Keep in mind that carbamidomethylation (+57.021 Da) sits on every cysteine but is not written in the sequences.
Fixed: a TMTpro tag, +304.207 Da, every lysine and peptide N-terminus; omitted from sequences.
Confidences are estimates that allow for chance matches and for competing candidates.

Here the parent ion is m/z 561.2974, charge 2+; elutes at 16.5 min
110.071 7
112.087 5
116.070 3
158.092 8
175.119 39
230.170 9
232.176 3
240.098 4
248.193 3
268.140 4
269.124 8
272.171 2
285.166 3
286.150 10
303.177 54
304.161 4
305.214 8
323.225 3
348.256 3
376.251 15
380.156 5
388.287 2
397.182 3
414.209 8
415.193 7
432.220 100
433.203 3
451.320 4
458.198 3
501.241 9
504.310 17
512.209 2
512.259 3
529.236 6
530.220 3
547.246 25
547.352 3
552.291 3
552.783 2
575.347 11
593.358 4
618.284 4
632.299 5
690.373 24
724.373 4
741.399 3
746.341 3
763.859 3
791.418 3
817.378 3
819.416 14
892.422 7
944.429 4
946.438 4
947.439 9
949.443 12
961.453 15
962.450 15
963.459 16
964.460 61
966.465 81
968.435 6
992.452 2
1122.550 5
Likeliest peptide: AQAN[Deamidated]EQR (99%)
Molecular formula: C39[13C]7H77N13[15N]2O17
Precursor error: +0.5 ppm
Bond coverage: 6 of 6
Observed mass: 1120.580 Da
Residues whose order the peaks leave open: none
Identified fragments:
110.071 7 ?
112.087 5 Imm-R-NH3
116.070 3 ?
158.092 8 y1-NH3
175.119 39 y1
230.170 9 ?
232.176 3 ?
240.098 4 ?
248.193 3 ?
268.140 4 ?
269.124 8 ?
272.171 2 ?
285.166 3 y2-H2O
286.150 10 y2-NH3
303.177 54 y2
304.161 4 ?
305.214 8 intact tag
323.225 3 ?
348.256 3 a1
376.251 15 b1
380.156 5 ?
388.287 2 ?
397.182 3 ?
414.209 8 y3-H2O
415.193 7 y3-NH3
432.220 100 y3
433.203 3 ?
451.320 4 ?
458.198 3 ?
501.241 9 ?
504.310 17 b2
512.209 2 ?
512.259 3 ?
529.236 6 y4-H2O
530.220 3 y4-NH3
547.246 25 y4
547.352 3 a3
552.291 3 parent-H2O++
552.783 2 parent-NH3++
575.347 11 b3
593.358 4 ?
618.284 4 y5
632.299 5 ?
690.373 24 b4
724.373 4 ?
741.399 3 ?
746.341 3 y6
763.859 3 ?
791.418 3 a5
817.378 3 ?
819.416 14 b5
892.422 7 ?
944.429 4 ?
946.438 4 ?
947.439 9 ?
949.443 12 ?
961.453 15 ?
962.450 15 ?
963.459 16 ?
964.460 61 ?
966.465 81 ?
968.435 6 ?
992.452 2 ?
1122.550 5 ?

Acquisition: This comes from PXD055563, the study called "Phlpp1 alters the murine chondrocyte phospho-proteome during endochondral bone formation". organism=Mus musculus. The peptides result from digestion with trypsin. The spectra were recorded on Orbitrap Fusion Lumos.